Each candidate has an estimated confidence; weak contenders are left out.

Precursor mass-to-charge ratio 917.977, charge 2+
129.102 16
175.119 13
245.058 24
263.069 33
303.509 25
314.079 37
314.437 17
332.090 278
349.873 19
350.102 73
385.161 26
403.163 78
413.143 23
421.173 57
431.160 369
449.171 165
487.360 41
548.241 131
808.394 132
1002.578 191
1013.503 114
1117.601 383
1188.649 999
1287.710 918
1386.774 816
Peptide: [Formyl]-SM[Oxidation]SVVVADTGELDLVKK
Confidence in the match: 85%
Modified residues: formylation on the N-terminus and oxidation on M2
Monoisotopic mass: 1833.9394 Da
Intensity explained: 90%
Cleavages seen: 8 of 16
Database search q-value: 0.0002
Source protein: Transaldolase (CHLRE_01g032650v5, A0A2K3E6V1)
Observed mass: 1833.939 Da
Order not fixed by the main ion series: S1-M2, T9-D13, L14-K17
Annotation: 129.102 [y1-H2O+], 245.058 [b2-H2O+], 263.069 [b2+], 332.090 [b3-H2O+], 350.102 [b3+], 421.173 [a4+], 431.160 [b4-H2O+], 449.171 [b4+], 487.360 [y4+], 548.241 [b5+], 1002.578 [y9+], 1117.601 [y10+], 1188.649 [y11+], 1287.710 [y12+], 1386.774 [y13+]

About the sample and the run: The biological material was derived from Chlamydomonas reinhardtii. Conditions of this sample: material: cells, membrane-enriched pellet; treatment: control (UV-B blocked); time: 16 h; medium: High Salt Medium. Digestion protease: trypsin. Spectra from Q Exactive HF.